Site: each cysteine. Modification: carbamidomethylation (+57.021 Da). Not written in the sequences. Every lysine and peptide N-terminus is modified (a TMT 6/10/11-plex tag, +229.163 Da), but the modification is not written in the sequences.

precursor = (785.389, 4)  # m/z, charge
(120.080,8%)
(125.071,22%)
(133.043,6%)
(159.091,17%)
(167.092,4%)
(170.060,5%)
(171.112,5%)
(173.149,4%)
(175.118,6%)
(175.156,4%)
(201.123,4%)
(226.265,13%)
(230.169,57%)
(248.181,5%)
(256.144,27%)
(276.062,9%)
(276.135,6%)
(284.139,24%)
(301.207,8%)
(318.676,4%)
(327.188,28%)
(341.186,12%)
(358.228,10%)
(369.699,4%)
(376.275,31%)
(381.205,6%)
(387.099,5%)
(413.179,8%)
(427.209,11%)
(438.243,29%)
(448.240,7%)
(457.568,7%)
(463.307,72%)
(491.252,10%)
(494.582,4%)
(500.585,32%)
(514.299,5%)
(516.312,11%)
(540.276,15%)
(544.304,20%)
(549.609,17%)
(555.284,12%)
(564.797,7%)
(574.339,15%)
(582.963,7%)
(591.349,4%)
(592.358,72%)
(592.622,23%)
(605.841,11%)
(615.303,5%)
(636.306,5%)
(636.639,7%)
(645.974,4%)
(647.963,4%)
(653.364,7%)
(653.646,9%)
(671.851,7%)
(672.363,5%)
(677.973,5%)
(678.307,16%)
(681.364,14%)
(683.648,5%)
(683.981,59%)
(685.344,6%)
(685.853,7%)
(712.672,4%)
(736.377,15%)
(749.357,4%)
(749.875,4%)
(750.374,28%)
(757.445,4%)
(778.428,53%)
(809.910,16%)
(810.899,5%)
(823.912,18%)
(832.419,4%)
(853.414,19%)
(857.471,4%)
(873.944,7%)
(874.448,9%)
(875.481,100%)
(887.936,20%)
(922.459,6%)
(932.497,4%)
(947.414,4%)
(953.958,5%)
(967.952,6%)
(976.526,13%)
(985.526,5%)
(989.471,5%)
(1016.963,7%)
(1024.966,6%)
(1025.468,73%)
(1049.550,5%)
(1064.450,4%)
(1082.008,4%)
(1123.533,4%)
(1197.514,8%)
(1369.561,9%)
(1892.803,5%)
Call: AGWHGDKCEFQCDITPWESK (0.99)
Mods: only the fixed ones | Chemical formula: C131[13C]12H211N32[15N]3O40S2 | Backbone bonds with an ion: 18 of 19 | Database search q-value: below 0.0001 | Protein match: Integrin beta-like protein 1 (ITGBL1, O95965) | Position in protein: 209-228 | Species: Homo sapiens | Order taken from the database: W17-E18
Ion assignments: 120.080: immonium F, 133.043: immonium C(cam), 159.091: immonium W, 230.169: tag ion, 256.144: int. PW-CO, 276.062: int. CD, 276.135: int. FQ, 284.139: int. PW, 301.207: b1, 341.186: b4²⁺, 358.228: b2, 369.699: b5²⁺, 376.275: y1, 381.205: y4-NH3²⁺, 413.179: int. PWE, 427.209: b6²⁺, 438.243: y5²⁺, 457.568: b8³⁺, 463.307: y2, 500.585: b9³⁺, 516.312: a3, 544.304: b3, 549.609: b10³⁺, 574.339: y3-H2O, 605.841: b7²⁺, 681.364: b4, 683.981: b13³⁺, 685.853: b8²⁺, 750.374: b9²⁺, 778.428: y4, 823.912: b10²⁺, 853.414: b6, 857.471: y5-H2O, 875.481: y5, 887.936: b11²⁺, 967.952: b12²⁺, 976.526: y6, 1016.963: b13-NH3²⁺, 1025.468: b13²⁺, 1082.008: b14²⁺, 1123.533: b15-H2O²⁺

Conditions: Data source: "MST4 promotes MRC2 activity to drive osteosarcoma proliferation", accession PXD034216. The sample comes from Homo sapiens. Recorded for this sample: strain: SaOS-2; material: osteosarcoma cells; tmt mix: MST4 overexpression and empty vector control, three replicates each. Proteins were subjected to digestion with trypsin. Fragment spectra were generated by HCD and measured on Orbitrap Fusion.